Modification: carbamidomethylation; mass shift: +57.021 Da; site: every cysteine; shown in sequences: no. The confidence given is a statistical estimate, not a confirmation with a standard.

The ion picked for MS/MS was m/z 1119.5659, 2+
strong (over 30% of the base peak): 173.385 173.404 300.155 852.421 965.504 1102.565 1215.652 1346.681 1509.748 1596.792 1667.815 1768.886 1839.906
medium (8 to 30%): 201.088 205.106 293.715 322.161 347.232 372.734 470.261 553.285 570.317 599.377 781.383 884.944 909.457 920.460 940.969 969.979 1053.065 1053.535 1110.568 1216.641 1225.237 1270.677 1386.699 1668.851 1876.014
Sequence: AEVVATASYMLHLASGELGYR (confident)
Elemental formula: C99H156N26O31S
Theoretical neutral mass: 2237.1151 Da
Mass error: +1.0 ppm
Intensity explained: 60%
Bond coverage: 13 of 20
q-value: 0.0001
From protein: DNA-directed RNA polymerase subunit beta (rpoB, A0A0D8FWV3)
Taxon: Ferrimicrobium acidiphilum
Neutral mass: 2237.117 Da
Interpreted peaks: y7 at 781.383 | y8 at 852.421 | y9 at 965.504 | y10 at 1102.565 | y11 at 1215.652 | y12 at 1346.681 | y13 at 1509.748 | y14 at 1596.792 | y15 at 1667.815 | y16 at 1768.886 | y16^2 at 884.944 | y17 at 1839.906 | y17^2 at 920.460 | y18^2 at 969.979 | b2 at 201.088 | b3 at 300.155 | b5 at 470.261 | b13 at 1386.699 | p-18^2 at 1110.568

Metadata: Species: Ferrimicrobium acidiphilum DSM 19497. Digest: trypsin. Spectra from Orbitrap Fusion, fragmentation method HCD.